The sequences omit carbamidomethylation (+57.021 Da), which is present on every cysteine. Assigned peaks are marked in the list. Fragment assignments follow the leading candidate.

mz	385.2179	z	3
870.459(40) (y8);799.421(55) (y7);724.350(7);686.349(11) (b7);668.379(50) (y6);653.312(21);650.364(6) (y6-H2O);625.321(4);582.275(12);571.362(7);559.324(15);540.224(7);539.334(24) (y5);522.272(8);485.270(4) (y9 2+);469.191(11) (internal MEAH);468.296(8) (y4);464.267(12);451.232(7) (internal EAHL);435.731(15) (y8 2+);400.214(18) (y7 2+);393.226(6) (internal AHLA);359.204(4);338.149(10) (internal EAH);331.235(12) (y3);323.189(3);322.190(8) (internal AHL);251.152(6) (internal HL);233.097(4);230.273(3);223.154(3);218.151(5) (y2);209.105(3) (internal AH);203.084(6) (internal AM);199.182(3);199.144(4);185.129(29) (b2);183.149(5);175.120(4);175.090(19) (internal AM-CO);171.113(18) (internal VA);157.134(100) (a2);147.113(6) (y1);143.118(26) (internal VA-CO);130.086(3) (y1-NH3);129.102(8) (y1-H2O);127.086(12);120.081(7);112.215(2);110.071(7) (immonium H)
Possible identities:
1. AIVAMEAHLAK, 0.99
Mods: none | Elemental formula: C51H88N14O14S | Calculated mass: 1152.6325 Da | Mass error: -0.6 ppm | Intensity explained: 78% | Bonds covered: 9 of 10 | Protein: Foldase protein PrsA (prsA, A0A0D8FUV8) | Taxon: Ferrimicrobium acidiphilum | Residues whose order the peaks leave open: A1-I2

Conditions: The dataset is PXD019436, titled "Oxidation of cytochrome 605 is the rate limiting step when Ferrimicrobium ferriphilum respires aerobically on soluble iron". The sample originates from Ferrimicrobium acidiphilum DSM 19497. Recorded for this sample: strain: DSM 19497; material: cells. enzyme=trypsin. Which instrument and fragmentation? Orbitrap Fusion and HCD.